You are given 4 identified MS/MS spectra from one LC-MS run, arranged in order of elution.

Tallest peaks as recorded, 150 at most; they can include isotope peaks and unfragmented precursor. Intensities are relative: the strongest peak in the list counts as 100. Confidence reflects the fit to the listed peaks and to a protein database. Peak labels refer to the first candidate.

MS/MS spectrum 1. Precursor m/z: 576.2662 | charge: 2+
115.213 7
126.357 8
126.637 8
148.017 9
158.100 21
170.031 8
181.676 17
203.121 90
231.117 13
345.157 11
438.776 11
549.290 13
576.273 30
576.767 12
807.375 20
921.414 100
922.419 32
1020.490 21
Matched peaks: 549.290 [y5], 807.375 [y7], 921.414 [y8], 1020.490 [y9], 231.117 [b2], 345.157 [b3], 203.121 [a2], 922.419 [y8 13C]
ID: MVNEETETAK
Conf.: 0.90
Modifications: none
Explained intensity: 70%
Order not fixed by the main ion series: T6-K10

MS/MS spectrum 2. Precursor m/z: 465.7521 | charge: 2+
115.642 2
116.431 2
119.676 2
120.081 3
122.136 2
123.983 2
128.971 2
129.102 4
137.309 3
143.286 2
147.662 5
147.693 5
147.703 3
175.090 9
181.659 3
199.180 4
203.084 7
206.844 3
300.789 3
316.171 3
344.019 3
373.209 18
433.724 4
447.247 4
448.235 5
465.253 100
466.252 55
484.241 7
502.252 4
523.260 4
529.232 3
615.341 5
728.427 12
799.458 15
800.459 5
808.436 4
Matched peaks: 373.209 [y3], 502.252 [y4], 615.341 [y5], 728.427 [y6], 799.458 [y7], 203.084 [b2], 316.171 [b3], 129.102 [y1-H2O], 484.241 [y4-H2O], 175.090 [a2], 800.459 [y7 13C]
ID: MALIEPEK
Conf.: 0.99
Modifications: none
Explained intensity: 28%
Order not fixed by the main ion series: P6-K8

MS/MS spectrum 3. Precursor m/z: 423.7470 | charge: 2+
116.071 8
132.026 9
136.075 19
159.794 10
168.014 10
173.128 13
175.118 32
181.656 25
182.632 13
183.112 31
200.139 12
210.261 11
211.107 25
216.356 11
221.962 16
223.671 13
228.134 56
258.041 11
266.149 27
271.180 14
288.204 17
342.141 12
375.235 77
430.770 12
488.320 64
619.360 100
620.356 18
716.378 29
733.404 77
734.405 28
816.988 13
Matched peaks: 175.118 [y1], 288.204 [y2], 488.320 [y4], 619.360 [y5], 733.404 [y6], 228.134 [b2], 271.180 [y2-NH3], 716.378 [y6-NH3], 211.107 [b2-NH3], 200.139 [a2], 734.405 [y6 13C]
ID: LNMSIIR
Conf.: 0.99
Modifications: none
Explained intensity: 56%
Order not fixed by the main ion series: S4-I5

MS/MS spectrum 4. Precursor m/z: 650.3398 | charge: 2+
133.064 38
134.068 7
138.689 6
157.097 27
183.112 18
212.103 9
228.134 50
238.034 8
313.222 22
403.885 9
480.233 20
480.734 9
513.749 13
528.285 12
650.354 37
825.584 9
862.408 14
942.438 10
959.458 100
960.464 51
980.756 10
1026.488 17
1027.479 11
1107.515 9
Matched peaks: 528.285 [y4], 862.408 [y7], 959.458 [y8], 480.233 [y8 2+], 157.097 [b2], 228.134 [b3], 942.438 [y8-NH3], 212.103 [internal PN], 480.734 [y8 2+ 13C], 960.464 [y8 13C]
ID: VGALPNYGFSFK
Conf.: 0.90
Modifications: none
Explained intensity: 59%
Order not fixed by the main ion series: V1-G2, N6-G8, F9-K12

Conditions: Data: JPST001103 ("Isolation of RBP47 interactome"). Origin (species): Arabidopsis thaliana. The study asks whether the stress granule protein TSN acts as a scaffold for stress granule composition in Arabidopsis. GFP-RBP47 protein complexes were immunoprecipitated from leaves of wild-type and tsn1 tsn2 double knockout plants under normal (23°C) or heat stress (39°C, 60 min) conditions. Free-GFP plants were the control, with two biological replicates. Sample details: material: leaf; extract: anti-GFP immunoprecipitate, on-bead tryptic digest. Proteins were cut into peptides with trypsin. Mass spectrometer: LTQ Orbitrap.